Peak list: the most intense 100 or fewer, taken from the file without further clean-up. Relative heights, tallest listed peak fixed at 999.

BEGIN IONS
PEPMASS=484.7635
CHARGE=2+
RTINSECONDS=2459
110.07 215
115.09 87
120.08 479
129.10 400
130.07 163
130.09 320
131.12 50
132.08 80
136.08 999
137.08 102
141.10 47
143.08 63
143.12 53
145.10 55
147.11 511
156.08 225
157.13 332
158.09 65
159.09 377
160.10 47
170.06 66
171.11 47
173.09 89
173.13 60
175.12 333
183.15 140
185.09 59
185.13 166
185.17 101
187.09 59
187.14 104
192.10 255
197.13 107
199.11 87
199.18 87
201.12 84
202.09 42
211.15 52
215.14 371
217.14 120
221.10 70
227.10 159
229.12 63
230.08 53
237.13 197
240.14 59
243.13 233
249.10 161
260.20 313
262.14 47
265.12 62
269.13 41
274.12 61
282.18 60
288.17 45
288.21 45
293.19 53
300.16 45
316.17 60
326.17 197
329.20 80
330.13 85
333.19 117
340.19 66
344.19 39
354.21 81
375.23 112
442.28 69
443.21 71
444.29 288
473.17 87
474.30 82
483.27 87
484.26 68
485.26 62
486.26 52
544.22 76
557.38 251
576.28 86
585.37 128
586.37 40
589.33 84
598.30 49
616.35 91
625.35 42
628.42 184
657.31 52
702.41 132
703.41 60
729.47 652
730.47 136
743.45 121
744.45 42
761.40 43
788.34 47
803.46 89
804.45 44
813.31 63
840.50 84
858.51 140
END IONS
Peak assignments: 147.11 = y1+ +K; 249.10 = b2+ +[Gln->pyro-Glu]-QH; 576.28 = b5+ +VID; 129.10 = y1-H2O+; 130.09 = y1-NH3+; 702.41 = y6-H2O+; 221.10 = a2+; 110.07 = immonium H; 120.08 = immonium F; 703.41 = y6-H2O+ isotope
Plausible peptides: {"[Gln->pyro-Glu]-QHVIDFVK": "strong, 95%"}
PTMs: cyclisation to pyroglutamate on the N-terminus
Matched intensity: 18%
Cleavages seen: 3 of 7
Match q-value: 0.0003

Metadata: The digest was prepared with trypsin. The peptide ions were fragmented by HCD.